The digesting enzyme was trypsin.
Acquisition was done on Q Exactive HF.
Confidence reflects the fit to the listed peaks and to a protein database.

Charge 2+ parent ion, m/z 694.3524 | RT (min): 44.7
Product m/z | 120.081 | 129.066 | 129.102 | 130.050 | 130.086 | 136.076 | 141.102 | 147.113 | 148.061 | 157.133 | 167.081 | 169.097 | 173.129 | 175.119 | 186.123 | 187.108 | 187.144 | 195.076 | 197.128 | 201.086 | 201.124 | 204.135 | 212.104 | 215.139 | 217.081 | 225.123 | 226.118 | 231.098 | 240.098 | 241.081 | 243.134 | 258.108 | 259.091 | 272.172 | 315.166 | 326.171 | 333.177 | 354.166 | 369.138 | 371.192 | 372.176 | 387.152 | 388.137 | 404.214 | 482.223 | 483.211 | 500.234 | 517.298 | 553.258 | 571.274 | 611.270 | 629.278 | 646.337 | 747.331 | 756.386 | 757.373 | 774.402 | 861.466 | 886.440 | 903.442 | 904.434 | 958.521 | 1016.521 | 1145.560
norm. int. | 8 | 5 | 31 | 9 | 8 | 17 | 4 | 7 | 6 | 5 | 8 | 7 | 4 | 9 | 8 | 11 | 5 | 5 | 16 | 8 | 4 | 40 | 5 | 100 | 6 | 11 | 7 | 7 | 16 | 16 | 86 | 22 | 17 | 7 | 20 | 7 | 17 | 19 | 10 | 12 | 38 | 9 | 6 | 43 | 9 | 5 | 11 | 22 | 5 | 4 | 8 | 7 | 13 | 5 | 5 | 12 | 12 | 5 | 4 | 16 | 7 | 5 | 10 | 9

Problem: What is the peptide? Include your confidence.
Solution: LEELEQEIAEGK (0.99)

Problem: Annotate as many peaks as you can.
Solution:
mz,ion
147.113,y1 +K
204.135,y2 +G
333.177,y3 +E
404.214,y4 +A
517.298,y5 +I
646.337,y6 +E
774.402,y7 +Q
903.442,y8 +E
1016.521,y9 +L
1145.560,y10 +E
243.134,b2 +LE
372.176,b3 +E
129.102,y1-H2O
130.086,y1-NH3
186.123,y2-H2O
187.108,y2-NH3
315.166,y3-H2O
756.386,y7-H2O
757.373,y7-NH3
225.123,b2-H2O
354.166,b3-H2O
215.139,a2
201.086,int(AE)
231.098,int(EE-CO)
240.098,int(EQ-H2O)
241.081,int(EE-H2O)
258.108,int(EQ)
259.091,int(EE)
369.138,int(EQE-H2O)
371.192,int(LEQ)
387.152,int(EQE)
500.234,int(ELEQ)

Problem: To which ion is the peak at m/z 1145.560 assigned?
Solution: m/z 1145.560 corresponds to y10, i.e. the last 10 residues (ELEQEIAEGK), charge 1+.

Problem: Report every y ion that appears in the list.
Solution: y1, y2, y3, y4, y5, y6, y7, y8, y9 and y10.